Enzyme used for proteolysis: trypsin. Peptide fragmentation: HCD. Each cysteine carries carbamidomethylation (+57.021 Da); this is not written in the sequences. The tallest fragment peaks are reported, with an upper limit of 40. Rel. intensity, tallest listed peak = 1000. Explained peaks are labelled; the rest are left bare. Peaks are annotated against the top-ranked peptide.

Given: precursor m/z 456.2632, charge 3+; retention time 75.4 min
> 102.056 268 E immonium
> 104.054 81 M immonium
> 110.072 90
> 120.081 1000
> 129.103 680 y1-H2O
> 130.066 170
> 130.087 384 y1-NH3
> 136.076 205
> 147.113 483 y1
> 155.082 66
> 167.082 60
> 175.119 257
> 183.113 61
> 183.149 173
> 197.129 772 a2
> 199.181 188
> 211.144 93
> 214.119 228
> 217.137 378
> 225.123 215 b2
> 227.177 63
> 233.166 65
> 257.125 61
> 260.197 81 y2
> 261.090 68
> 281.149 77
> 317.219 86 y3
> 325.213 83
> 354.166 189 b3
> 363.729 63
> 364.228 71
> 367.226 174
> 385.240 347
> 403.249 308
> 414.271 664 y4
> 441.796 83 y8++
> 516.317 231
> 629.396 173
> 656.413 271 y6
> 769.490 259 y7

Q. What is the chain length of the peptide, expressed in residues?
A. It has 12 residues.

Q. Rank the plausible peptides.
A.
  [-17.0265]-QLEMILNKPGLK [0.99]